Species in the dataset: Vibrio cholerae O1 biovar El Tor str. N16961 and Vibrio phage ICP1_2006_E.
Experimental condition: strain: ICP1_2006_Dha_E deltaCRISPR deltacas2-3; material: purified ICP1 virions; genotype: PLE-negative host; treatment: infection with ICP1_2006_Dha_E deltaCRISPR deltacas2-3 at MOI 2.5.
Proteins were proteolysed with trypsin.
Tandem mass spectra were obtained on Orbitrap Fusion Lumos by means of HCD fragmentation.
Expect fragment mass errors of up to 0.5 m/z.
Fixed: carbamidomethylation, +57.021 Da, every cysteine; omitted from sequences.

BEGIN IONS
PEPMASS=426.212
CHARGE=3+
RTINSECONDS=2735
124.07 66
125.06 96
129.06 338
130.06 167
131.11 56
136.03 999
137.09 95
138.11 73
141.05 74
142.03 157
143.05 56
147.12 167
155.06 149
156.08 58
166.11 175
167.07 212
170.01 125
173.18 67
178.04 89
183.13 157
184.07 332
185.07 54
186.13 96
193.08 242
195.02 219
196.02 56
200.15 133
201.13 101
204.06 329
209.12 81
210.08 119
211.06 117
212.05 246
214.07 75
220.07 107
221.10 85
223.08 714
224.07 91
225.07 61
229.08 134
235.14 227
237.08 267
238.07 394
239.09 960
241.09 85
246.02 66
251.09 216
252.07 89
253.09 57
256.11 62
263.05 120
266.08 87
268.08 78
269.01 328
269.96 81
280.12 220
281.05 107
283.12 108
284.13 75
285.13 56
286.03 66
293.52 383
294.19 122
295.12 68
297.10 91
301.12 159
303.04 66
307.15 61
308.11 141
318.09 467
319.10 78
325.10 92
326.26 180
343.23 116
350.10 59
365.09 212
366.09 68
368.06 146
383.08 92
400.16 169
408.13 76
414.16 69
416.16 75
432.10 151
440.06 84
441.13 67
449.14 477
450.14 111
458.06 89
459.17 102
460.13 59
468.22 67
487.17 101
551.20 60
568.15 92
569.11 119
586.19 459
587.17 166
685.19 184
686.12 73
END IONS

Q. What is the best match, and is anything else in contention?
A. NNLSYVHMNGK (near certain)

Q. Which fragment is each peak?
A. 147.12 -> y1; 204.06 -> y2; 318.09 -> y3; 449.14 -> y4; 586.19 -> y5; 293.52 -> y5^2+; 685.19 -> y6; 343.23 -> y6^2+; 468.22 -> y8^2+; 129.06 -> y1-18; 301.12 -> y3-17; 432.10 -> y4-17; 325.10 -> b3-17; 229.08 -> b2 or y6^3+; 136.03 -> Imm-Y; 450.14 -> y4 iso1; 587.17 -> y5 iso1; 686.12 -> y6 iso1

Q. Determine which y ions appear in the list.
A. y1, y2, y3, y4, y5, y6 and y8.

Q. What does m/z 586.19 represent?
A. Ion: y5. m/z: 586.19. Corresponds to the last 5 residues (HMNGK), charge 1+.

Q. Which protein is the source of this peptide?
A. Uncharacterized protein ORF76 (ORF76, F1D198, Vibrio phage), residues 223 to 233.

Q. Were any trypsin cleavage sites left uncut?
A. There are none.